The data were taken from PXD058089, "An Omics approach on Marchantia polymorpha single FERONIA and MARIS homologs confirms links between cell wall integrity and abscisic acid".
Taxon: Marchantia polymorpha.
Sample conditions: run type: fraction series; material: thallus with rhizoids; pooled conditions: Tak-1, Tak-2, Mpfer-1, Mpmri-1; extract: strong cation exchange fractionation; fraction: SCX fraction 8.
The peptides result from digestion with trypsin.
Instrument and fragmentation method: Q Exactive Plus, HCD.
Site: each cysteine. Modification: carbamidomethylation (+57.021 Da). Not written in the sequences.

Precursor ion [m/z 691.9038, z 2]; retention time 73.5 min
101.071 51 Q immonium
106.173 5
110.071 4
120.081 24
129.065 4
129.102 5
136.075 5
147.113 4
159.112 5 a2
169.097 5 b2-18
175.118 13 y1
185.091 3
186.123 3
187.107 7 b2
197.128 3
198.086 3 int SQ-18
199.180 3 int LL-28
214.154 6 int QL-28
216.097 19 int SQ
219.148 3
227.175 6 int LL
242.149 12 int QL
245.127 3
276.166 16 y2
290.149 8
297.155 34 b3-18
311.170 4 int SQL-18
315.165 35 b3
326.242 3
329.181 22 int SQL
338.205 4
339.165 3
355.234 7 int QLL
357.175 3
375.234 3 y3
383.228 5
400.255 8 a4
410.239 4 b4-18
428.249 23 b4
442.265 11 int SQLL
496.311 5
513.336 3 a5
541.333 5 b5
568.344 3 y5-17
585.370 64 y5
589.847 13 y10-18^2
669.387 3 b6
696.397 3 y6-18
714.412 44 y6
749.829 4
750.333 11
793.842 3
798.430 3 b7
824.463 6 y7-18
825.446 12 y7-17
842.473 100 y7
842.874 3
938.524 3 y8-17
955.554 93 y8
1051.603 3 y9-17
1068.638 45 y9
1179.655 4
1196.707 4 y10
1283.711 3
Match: VSQLLQEPLVTR - 99%
Calculated monoisotopic mass: 1381.7929 Da; Precursor error: +0.1 ppm; Intensity explained: 85%; Backbone bonds with an ion: 9 of 11; From protein: Ferredoxin--nitrite reductase, chloroplastic (Mp_3g24720, A0AAF6B4F9); Residues: 476-487; Protein's organism: Marchantia polymorpha; Neutral mass: 1381.793 Da; Order not shown by the fragments: V1-S2, P8-L9